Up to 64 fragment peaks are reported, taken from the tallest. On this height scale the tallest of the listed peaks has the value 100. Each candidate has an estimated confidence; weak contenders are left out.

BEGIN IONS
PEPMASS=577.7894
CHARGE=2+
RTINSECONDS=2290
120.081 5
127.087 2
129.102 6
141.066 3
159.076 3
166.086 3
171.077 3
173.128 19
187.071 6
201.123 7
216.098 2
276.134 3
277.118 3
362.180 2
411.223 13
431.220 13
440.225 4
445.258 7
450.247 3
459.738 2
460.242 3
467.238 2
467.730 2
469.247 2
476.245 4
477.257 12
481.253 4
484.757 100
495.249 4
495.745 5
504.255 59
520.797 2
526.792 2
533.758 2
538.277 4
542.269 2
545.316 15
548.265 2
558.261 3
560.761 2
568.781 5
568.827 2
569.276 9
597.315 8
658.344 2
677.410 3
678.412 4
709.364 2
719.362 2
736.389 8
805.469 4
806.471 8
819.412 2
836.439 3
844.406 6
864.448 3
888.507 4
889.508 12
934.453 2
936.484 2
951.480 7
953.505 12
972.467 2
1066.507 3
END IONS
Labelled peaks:
120.08  immonium F
159.08  a2
166.09  y1
187.07  b2
216.10  int(SQ)
276.13  y2-H2O
277.12  y2-NH3
431.22  b7^2
450.25  y3
476.25  y7-NH3^2
484.76  y7^2
495.25  b8^2
533.76  y8-NH3^2
542.27  y8^2
558.26  b5
568.78  p-H2O^2
569.28  p-NH3^2
597.32  y4
736.39  y5-NH3
844.41  b7-NH3
864.45  y6-NH3
951.48  y7-NH3
972.47  b8-NH3
1066.51  y8-NH3
Possible identities:
#1 ADSQRFRQF (prob. 99%)
Molecular formula: C50H75N17O15; Bond coverage: 6 of 8

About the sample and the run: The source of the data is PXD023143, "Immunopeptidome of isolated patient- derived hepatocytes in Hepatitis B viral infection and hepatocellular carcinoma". This sample is of Homo sapiens origin. Sample conditions: extract: HLA-I bound peptides (immunoprecipitation). Digestion: none; peptides measured without protease treatment. Mass spectrometer: Orbitrap Fusion Lumos. Fragmentation method: HCD.